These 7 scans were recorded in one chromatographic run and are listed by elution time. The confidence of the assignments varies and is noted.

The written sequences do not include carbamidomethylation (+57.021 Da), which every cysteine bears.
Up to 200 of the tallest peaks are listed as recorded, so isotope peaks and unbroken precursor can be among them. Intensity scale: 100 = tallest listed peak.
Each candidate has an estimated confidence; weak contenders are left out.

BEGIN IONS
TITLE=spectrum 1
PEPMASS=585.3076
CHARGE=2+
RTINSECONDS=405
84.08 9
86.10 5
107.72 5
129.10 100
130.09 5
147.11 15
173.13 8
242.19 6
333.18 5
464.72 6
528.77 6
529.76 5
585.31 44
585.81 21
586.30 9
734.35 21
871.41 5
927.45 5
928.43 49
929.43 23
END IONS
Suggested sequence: LKGHCQLGQ(deam)K (prob. 0.90) or LKGHCQ(deam)LGQK (prob. 0.05)
Modifications: deamidation on Q9
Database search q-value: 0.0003
Source protein: Complement component C6 (C6, P13671)
Labelled peaks, taking the likeliest candidate: 84.08 immonium K-NH3, 86.10 immonium L/I, 129.10 y_1-H2O, 130.09 y_1-NH3, 147.11 y_1, 242.19 b_2, 333.18 y_3, 464.72 y_8++, 528.77 y_9++, 585.31 prec++, 585.81 prec++ isotope, 734.35 y_6, 871.41 y_7, 928.43 y_8, 929.43 y_8 isotope

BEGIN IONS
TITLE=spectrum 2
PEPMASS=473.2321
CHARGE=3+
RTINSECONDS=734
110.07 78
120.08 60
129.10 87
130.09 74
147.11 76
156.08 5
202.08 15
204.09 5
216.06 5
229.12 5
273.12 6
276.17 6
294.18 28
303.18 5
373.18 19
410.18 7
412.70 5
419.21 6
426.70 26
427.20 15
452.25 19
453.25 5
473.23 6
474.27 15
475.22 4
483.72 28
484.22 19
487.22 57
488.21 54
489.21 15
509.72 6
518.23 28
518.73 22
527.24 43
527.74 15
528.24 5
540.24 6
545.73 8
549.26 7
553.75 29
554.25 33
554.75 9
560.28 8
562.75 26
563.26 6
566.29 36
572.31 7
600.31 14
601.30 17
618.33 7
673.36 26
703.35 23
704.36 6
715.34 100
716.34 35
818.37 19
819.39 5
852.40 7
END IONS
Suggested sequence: RSENIN(deam)HNSAFK (prob. 0.90) or RSEN(deam)INHNSAFK (prob. 0.10)
Modifications: deamidation on N6
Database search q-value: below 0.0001
Source protein: Complement component C6 (C6, P13671)
Labelled peaks, taking the likeliest candidate: 110.07 immonium H, 120.08 immonium F, 129.10 y_1-H2O, 130.09 y_1-NH3, 147.11 y_1, 202.08 internal NS, 229.12 internal IN(deam), 273.12 internal NSA, 276.17 y_2-H2O, 294.18 y_2, 373.18 b_3, 410.18 internal HNSA, 426.70 b_7++, 427.20 b_7++ isotope, 452.25 y_4, 453.25 y_4 isotope, 473.23 prec+++, 475.22 b_8-NH3++, 483.72 b_8++, 484.22 b_8++ isotope, 487.22 b_4, 518.23 b_9-H2O++, 527.24 b_9++, 527.74 b_9++ isotope, 528.24 b_9++ 2nd isotope, 549.26 y_5-NH3, 553.75 b_10-H2O++, 554.25 b_10-NH3++, 554.75 b_10-NH3++ isotope, 562.75 b_10++, 566.29 y_5, 572.31 a_5, 600.31 b_5, 703.35 y_6, 704.36 y_6 isotope, 715.34 b_6, 716.34 b_6 isotope, 818.37 y_7, 852.40 b_7

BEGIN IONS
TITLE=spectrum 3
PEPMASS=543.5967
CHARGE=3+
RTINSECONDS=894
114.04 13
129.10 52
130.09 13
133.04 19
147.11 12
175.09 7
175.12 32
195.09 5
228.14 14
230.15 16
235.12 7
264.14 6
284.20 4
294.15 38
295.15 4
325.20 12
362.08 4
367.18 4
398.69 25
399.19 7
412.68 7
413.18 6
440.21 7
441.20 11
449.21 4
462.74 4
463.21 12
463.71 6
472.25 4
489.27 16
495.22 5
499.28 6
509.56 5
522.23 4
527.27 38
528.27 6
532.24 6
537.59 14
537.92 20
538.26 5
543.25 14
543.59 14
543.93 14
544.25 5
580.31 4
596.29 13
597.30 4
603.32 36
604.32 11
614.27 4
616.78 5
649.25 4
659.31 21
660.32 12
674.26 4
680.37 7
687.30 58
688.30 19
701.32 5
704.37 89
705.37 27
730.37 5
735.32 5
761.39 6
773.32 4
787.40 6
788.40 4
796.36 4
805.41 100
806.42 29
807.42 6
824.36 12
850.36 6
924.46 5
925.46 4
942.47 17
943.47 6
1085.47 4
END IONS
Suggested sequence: RAPW(ox)CHTTNSQVR (prob. 0.75)
Labelled peaks: 133.04 immonium C(cam), 175.12 y_1, 228.14 b_2, 264.14 b_4++, 325.20 b_3, 412.68 b_6++, 413.18 b_6++ isotope, 462.74 y_8-H2O++, 463.21 b_7++, 463.71 b_7++ isotope, 472.25 y_4-NH3, 489.27 y_4, 499.28 a_4, 527.27 b_4, 528.27 b_4 isotope, 537.59 prec-H2O+++, 537.92 prec-NH3+++, 538.26 prec-NH3+++ isotope, 543.59 prec+++, 543.93 prec+++ isotope, 603.32 y_5, 604.32 y_5 isotope, 614.27 b_10++, 659.31 a_5, 687.30 b_5, 688.30 b_5 isotope, 701.32 y_11++, 704.37 y_6, 705.37 y_6 isotope, 787.40 y_7-H2O, 788.40 y_7-H2O isotope, 796.36 a_6, 805.41 y_7, 806.42 y_7 isotope, 807.42 y_7 2nd isotope, 824.36 b_6, 924.46 y_8-H2O, 925.46 y_8-H2O isotope, 942.47 y_8, 943.47 y_8 isotope, 1085.47 y_9-NH3

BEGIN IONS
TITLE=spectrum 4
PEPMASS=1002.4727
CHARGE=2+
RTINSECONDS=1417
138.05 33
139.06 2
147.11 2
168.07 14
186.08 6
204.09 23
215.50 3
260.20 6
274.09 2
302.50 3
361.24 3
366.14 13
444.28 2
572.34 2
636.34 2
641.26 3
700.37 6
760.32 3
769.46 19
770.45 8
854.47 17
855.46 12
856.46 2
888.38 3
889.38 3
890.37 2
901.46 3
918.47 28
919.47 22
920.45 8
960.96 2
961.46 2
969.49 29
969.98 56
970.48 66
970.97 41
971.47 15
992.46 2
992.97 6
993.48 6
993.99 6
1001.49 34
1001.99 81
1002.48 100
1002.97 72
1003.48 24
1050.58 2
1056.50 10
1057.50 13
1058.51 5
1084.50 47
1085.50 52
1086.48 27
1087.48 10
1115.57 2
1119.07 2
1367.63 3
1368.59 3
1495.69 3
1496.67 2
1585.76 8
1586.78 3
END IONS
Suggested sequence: SGQSEDRQPVPGQ(deam)QM(ox)TLK selected as M+1 (prob. 0.45) or SGQSEDRQ(deam)PVPGQQM(ox)TLK selected as M+1 (prob. 0.35)
Labelled peaks, taking the likeliest candidate: 147.11 y_1, 260.20 y_2, 361.24 y_3, 444.28 y_4-CH4SO, 572.34 y_5-CH4SO, 636.34 y_5, 700.37 y_12++, 760.32 b_7, 888.38 b_8, 901.46 y_8-H2O, 969.98 prec-CH4SO++, 970.48 prec-CH4SO++ isotope, 970.97 prec-CH4SO++ 2nd isotope, 971.47 prec-CH4SO++ 3rd isotope, 992.97 prec-H2O++, 993.48 prec-H2O++ isotope, 993.99 prec-H2O++ 2nd isotope, 1001.99 prec++, 1084.50 b_10, 1085.50 b_10 isotope, 1115.57 y_10, 1367.63 b_13, 1495.69 b_14

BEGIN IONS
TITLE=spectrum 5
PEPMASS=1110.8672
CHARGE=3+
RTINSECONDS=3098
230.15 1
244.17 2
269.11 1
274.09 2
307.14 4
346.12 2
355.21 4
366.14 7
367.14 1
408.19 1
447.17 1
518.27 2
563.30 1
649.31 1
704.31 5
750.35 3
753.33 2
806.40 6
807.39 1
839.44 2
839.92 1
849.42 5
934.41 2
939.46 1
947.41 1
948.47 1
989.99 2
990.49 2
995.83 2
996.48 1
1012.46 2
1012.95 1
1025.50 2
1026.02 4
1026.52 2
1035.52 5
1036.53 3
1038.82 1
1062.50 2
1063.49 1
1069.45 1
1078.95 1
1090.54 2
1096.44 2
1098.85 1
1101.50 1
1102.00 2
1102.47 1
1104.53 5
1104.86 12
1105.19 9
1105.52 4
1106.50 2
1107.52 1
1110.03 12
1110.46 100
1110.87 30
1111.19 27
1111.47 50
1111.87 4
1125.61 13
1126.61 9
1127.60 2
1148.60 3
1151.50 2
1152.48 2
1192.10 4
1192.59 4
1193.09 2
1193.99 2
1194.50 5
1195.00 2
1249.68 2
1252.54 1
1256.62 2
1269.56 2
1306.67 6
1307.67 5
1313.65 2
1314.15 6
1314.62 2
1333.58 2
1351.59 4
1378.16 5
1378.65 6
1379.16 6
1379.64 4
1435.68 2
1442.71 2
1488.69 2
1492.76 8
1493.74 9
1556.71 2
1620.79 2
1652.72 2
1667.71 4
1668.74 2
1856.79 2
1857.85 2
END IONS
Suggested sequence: SEETKENEGFTVTAEGKGQ(deam)GTLSVVTMYHAK selected as M+1 (prob. 0.90)
Modifications: deamidation on Q19
Source protein: Complement C3 (C3, P01024)
Labelled peaks: 230.15 internal TK, 346.12 b_3, 355.21 y_3, 447.17 b_4, 518.27 y_4, 649.31 y_5, 704.31 b_6, 750.35 y_6, 753.33 b_14-H2O++, 839.44 y_16++, 849.42 y_7, 939.46 y_18++, 947.41 b_8, 989.99 y_19++, 990.49 y_19++ isotope, 1012.46 b_19++, 1035.52 y_9, 1036.53 y_9 isotope, 1104.53 prec-H2O+++, 1104.86 prec-NH3+++, 1105.19 prec-NH3+++ isotope, 1105.52 prec-NH3+++ 2nd isotope, 1148.60 y_10, 1151.50 b_10, 1192.10 y_23++, 1249.68 y_11, 1252.54 b_11, 1256.62 y_24++, 1306.67 y_12, 1307.67 y_12 isotope, 1313.65 y_25++, 1314.15 y_25++ isotope, 1333.58 b_12-H2O, 1351.59 b_12, 1378.16 y_26++, 1378.65 y_26++ isotope, 1379.16 y_26++ 2nd isotope, 1492.76 y_14, 1556.71 b_29++, 1652.72 b_15

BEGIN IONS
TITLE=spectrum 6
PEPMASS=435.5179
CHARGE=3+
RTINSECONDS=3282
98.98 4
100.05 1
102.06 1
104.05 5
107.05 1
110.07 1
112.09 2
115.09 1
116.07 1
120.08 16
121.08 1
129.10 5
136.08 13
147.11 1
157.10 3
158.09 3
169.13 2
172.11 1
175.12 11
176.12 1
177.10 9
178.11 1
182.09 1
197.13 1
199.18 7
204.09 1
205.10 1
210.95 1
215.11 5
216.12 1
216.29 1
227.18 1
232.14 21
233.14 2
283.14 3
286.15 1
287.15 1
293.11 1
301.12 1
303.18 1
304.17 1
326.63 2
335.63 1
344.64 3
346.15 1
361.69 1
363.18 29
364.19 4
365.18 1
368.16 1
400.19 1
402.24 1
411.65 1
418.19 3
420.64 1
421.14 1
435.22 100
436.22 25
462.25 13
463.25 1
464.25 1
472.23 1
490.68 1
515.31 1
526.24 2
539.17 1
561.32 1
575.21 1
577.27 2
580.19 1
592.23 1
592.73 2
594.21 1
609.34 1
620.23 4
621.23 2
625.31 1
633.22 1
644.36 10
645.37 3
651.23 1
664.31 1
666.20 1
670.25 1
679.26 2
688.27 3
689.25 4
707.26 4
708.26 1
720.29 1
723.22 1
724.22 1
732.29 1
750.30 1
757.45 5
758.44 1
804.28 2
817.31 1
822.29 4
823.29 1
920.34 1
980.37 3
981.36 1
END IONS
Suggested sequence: unknown

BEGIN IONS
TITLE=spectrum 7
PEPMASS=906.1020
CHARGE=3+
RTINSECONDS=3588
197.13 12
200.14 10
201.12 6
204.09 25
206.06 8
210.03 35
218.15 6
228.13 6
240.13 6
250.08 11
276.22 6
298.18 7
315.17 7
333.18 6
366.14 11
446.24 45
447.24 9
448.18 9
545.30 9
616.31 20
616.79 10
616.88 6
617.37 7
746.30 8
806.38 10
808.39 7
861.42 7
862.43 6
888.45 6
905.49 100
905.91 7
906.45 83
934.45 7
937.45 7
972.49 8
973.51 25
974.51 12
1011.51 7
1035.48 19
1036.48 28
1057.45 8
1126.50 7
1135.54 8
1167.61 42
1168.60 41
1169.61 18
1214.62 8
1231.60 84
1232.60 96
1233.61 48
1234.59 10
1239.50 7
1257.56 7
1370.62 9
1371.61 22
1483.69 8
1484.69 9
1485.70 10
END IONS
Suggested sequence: EKFSDASYQ(deam)SINIPVTQNM(ox)VPSSR selected as M+1 (prob. 0.90)
Modifications: deamidation on Q9 and oxidation on M19
Source protein: Complement C5 (C5, P01031)
Labelled peaks: 240.13 b_2-H2O, 298.18 internal PVT, 315.17 internal SIN, 446.24 y_4, 447.24 y_4 isotope, 545.30 y_5, 616.31 y_11++, 806.38 y_7, 934.45 y_8, 1035.48 y_9, 1036.48 y_9 isotope, 1057.45 b_9, 1135.54 b_20++, 1167.61 y_11-CH4SO, 1231.60 y_11, 1232.60 y_11 isotope, 1233.61 y_11 2nd isotope, 1257.56 b_11, 1371.61 b_12, 1484.69 b_13, 1485.70 b_13 isotope

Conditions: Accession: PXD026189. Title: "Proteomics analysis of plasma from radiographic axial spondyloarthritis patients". In terms of species, the sample is from Homo sapiens. Conditions of this sample: material: depleted plasma; treatment: adalimumab; clinical group: axial spondyloarthritis, non-responder. The peptides come from proteins digested with trypsin. The measurements were made on Q Exactive HF.